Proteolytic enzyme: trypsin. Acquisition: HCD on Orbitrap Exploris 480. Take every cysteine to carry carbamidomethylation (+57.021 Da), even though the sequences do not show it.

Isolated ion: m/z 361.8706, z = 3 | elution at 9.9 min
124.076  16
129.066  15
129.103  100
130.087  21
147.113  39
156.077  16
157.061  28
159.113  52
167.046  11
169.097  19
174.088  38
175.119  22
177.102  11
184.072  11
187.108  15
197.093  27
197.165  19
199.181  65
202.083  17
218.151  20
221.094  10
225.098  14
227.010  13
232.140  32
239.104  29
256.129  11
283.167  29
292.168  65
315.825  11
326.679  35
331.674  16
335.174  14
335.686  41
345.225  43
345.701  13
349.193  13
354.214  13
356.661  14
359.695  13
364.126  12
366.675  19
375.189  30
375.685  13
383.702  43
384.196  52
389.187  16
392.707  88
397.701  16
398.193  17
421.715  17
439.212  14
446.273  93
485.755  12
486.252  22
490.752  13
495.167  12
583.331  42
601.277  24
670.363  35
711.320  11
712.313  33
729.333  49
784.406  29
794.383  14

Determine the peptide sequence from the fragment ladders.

For precursor m/z 361.8706 and charge 3+: neutral mass 1082.590 Da.

With water plus a proton (19.018) as the starting point, the y ladder from the C-terminus reads:
y1 147.113: +128.095 = K
y2 218.151: +71.038 = A
y3 349.193: +131.042 = M
y4 486.252: +137.059 = H
y5 601.277: +115.025 = D
y6 729.333: +128.056 = Q
Whole peptide (MH+) minus the last y ion: 354.26 = unidentified residues

Sequence with mass gaps: [354.26]QDHMAK.

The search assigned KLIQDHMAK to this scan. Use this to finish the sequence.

KLI weighs 354.263, for the gap of 354.26.
Its calculated mass is 1082.591 Da, and the precursor gives 1082.590.

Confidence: 99%
Explained peaks: 129.10 is y1-H2O+; 729.33 is y6+; 147.11 is y1+; 712.31 is y6-NH3+; 601.28 is y5+; 486.25 is y4+; 130.09 is y1-NH3+; 218.15 is y2+; 421.72 is y7++; 356.66 is y6-NH3++; 359.70 is b6-NH3++; 349.19 is y3+; 711.32 is y6-H2O+